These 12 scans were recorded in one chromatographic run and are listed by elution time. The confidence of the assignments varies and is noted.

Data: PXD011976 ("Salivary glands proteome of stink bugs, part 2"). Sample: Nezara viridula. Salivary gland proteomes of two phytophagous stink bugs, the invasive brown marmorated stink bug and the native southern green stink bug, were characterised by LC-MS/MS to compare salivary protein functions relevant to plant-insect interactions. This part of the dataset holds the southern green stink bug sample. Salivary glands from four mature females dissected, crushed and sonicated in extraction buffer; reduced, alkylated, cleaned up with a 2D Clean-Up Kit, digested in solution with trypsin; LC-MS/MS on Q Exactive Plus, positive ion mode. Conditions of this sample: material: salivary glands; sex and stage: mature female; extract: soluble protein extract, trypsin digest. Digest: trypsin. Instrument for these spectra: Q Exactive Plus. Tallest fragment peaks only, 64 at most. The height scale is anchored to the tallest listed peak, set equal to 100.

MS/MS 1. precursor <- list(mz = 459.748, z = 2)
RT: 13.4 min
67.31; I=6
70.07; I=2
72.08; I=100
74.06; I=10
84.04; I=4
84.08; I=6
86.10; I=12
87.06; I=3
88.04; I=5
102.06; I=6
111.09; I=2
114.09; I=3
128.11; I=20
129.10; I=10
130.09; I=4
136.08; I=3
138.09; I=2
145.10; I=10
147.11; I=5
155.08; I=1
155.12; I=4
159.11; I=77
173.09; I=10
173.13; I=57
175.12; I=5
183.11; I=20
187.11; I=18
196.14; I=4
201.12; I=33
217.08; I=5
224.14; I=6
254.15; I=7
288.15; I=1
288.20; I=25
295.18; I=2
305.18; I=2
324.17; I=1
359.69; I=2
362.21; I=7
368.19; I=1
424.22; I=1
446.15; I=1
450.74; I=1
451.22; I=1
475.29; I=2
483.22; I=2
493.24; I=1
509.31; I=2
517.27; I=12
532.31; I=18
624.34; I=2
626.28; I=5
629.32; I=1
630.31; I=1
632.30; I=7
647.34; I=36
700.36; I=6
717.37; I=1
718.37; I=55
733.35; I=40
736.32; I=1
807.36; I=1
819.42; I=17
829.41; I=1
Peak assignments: none made
Assignment: no reliable match

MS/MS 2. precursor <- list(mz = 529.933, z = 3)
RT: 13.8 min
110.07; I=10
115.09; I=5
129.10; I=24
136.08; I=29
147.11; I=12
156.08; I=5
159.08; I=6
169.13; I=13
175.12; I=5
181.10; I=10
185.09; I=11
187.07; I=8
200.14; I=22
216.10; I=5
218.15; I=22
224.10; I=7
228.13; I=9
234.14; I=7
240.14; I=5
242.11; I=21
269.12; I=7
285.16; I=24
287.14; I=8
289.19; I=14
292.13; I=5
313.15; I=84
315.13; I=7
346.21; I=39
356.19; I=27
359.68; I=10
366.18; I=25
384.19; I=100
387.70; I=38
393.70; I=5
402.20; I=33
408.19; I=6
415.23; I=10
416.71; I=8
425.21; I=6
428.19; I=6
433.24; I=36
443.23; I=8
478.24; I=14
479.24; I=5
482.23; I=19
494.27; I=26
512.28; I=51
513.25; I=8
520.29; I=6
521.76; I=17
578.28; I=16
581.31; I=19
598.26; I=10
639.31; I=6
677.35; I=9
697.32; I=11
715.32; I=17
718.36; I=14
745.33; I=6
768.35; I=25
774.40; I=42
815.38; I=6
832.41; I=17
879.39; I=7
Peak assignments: 129.10 is y1-18, 147.11 is y1, 234.14 is y2, 240.14 is b2-18, 387.70 is y7(2+), 521.76 is y10-17(2+), 578.28 is y5, 677.35 is y6, 697.32 is b7-18, 715.32 is b7, 774.40 is y7
Assignment: EKPSSEGVPVNTESK
Est. probability: 0.90
Molecular formula: C66H110N18O27; Theoretical neutral mass: 1586.7788 Da; Species: Nezara viridula

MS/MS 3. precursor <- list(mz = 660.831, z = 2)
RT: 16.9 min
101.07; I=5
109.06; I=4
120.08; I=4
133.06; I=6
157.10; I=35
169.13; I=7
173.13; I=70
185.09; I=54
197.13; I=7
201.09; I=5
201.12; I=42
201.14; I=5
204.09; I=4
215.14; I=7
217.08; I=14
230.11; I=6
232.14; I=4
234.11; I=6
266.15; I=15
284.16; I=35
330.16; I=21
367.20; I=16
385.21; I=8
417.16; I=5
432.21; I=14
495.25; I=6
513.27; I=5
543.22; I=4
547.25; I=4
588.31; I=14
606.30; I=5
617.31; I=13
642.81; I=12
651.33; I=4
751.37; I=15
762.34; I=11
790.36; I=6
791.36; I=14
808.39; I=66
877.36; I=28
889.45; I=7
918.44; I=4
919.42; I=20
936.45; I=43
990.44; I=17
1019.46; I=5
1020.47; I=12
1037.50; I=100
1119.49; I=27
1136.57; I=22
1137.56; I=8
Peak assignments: 157.10 is a2, 185.09 is b2, 495.25 is b6-18, 513.27 is b6, 606.30 is y5, 617.31 is y12(2+), 791.36 is y7-17, 808.39 is y7, 1136.57 is y11
Assignment: SPGASITTGTWSR
Est. probability: 0.60

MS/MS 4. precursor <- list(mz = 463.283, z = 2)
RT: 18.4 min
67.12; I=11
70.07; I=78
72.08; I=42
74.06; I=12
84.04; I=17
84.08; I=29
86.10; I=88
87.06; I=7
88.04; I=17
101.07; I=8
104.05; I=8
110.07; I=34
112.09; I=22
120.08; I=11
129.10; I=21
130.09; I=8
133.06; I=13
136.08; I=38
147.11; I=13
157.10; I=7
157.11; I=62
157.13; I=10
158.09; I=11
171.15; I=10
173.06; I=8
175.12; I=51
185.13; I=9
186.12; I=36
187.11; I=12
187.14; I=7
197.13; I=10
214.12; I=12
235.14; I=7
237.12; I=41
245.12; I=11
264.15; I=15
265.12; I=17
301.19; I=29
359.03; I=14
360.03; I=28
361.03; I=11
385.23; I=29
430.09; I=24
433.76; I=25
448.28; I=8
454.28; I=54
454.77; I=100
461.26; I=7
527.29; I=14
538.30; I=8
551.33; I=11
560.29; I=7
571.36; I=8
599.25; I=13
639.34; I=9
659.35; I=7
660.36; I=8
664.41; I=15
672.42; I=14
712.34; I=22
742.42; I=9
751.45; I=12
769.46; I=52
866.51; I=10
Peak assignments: 70.07 is imm. P, 72.08 is imm. V, 86.10 is imm. L/I, 88.04 is imm. D, 112.09 is imm. R-17, 157.11 is y1-18, 158.09 is y1-17, 175.12 is y1, 385.23 is y7(2+), 454.28 is p-18(2+), 454.77 is p-17(2+), 751.45 is b7, 769.46 is y7
Assignment: RPGVDIIR
Est. probability: 0.25

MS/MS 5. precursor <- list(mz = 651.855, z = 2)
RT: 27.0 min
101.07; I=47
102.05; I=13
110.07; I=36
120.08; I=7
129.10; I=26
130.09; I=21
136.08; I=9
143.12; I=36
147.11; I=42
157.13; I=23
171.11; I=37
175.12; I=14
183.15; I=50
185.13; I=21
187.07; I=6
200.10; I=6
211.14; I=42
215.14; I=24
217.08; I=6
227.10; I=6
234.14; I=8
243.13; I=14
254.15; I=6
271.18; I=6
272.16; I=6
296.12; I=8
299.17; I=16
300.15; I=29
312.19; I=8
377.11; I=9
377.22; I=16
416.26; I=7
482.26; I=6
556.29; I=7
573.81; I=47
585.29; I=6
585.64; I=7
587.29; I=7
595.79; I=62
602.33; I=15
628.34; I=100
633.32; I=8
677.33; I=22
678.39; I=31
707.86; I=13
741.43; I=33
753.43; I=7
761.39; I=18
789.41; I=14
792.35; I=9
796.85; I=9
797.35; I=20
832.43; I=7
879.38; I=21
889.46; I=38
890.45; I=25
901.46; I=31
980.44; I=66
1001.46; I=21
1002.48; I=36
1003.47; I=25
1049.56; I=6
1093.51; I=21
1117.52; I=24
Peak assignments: 101.07 is imm. Q, 120.08 is imm. F, 129.10 is a2, 130.09 is y1-17, 147.11 is y1, 234.14 is y2, 254.15 is b3, 482.26 is y4, 573.81 is y11(2+), 602.33 is y12(2+), 678.39 is y6, 789.41 is y7-17, 1049.56 is y10
Assignment: VGPGSVQPVTFSK
Est. probability: 0.90
Molecular formula: C59H95N15O18; Theoretical neutral mass: 1301.6980 Da; Species: Nezara viridula

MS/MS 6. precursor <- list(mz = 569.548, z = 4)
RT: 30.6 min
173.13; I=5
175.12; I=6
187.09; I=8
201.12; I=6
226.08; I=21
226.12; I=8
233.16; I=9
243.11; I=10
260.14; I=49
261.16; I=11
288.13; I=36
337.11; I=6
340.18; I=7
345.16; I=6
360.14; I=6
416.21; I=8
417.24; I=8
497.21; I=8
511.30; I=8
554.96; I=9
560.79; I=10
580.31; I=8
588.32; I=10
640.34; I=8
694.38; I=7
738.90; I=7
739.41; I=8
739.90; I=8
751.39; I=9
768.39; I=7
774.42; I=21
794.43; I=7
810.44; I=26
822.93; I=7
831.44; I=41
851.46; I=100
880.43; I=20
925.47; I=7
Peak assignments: 226.08 is b2-17, 243.11 is b2, 261.16 is y2, 497.21 is b5-18, 511.30 is y4, 640.34 is y5, 738.90 is y12(2+), 739.41 is y12(2+) M+1, 774.42 is y13(2+), 810.44 is y7, 822.93 is y14-17(2+), 831.44 is y14(2+)
Assignment: QNQGSVNANRPWLGLEHINK
Est. probability: 0.90
Molecular formula: C98H155N33O30; Theoretical neutral mass: 2274.1618 Da; Species: Nezara viridula

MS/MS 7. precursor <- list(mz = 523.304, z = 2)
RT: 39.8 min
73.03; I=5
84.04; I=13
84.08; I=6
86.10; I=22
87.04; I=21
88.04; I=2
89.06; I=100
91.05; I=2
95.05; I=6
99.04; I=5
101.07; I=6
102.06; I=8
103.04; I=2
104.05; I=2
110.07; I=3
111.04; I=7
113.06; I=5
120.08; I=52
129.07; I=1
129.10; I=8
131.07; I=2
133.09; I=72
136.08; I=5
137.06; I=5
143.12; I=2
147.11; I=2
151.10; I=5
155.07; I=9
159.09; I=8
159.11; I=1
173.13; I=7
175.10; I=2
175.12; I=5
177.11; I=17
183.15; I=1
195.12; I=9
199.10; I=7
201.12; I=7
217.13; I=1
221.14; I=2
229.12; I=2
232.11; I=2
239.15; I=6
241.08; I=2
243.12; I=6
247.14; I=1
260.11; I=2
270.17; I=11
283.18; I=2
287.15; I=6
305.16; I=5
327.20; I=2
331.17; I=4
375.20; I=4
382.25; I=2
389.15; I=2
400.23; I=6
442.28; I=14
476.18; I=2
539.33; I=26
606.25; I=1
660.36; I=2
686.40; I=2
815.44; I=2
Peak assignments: none made
Assignment: unknown

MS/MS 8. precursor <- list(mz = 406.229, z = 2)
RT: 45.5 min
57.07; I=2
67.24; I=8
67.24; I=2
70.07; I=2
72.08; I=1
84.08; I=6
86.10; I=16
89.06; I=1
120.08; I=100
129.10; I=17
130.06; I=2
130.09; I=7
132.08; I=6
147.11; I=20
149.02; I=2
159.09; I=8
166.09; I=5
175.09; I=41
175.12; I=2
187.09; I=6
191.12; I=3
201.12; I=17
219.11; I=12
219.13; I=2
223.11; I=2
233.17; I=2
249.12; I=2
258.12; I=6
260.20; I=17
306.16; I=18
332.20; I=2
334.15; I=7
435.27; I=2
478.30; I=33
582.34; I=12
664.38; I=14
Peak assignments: none made
Assignment: no confident match

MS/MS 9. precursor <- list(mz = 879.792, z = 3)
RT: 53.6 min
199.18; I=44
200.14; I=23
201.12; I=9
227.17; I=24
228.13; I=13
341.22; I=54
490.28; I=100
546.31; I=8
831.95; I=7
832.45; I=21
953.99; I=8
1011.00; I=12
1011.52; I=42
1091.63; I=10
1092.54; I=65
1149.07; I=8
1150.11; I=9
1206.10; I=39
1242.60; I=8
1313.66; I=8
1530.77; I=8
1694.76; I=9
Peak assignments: 199.18 is a2, 200.14 is int. IN-28, 227.17 is b2, 228.13 is int. IN, 341.22 is b3, 490.28 is y4, 831.95 is y15(2+), 1011.00 is y18(2+), 1092.54 is y19(2+), 1149.07 is y20(2+), 1206.10 is y21(2+)
Assignment: LINIYDQDSSRPIAGLYIDPFAR
Est. probability: 0.90
Molecular formula: C120H185N31O36; Theoretical neutral mass: 2636.3599 Da; Species: Nezara viridula

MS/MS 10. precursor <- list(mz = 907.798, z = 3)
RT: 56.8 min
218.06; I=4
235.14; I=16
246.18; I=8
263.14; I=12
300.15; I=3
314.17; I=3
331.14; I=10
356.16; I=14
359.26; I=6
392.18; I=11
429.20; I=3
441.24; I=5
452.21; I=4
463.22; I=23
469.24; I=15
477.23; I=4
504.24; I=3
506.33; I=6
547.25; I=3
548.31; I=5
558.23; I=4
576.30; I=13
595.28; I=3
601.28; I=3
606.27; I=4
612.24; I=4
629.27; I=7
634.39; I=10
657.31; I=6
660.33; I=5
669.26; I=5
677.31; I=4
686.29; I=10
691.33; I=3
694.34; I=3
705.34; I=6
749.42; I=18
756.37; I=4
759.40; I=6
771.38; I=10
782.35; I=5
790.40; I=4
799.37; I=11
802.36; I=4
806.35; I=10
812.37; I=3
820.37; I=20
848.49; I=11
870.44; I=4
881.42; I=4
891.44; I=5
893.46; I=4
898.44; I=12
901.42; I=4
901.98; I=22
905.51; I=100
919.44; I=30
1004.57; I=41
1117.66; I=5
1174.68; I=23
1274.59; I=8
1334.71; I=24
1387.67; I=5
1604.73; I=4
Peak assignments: none made
Assignment: no confident match

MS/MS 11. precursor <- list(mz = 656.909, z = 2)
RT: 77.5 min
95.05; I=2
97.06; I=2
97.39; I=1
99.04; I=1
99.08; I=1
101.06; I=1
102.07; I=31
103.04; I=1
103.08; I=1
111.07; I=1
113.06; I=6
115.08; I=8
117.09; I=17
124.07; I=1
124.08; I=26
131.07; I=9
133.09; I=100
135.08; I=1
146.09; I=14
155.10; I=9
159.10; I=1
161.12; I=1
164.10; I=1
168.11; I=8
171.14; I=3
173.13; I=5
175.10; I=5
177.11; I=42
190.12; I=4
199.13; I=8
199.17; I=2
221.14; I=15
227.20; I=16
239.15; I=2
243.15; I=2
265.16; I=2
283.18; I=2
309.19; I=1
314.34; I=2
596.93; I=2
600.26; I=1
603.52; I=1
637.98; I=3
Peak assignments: none made
Assignment: no peptide assigned

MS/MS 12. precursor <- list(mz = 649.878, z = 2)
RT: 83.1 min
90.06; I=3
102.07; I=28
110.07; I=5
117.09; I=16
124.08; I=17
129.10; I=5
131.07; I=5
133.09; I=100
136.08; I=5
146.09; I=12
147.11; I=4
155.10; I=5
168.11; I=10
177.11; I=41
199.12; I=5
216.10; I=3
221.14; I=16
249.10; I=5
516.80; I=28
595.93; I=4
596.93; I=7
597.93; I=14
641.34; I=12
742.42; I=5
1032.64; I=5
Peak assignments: none made
Assignment: not identified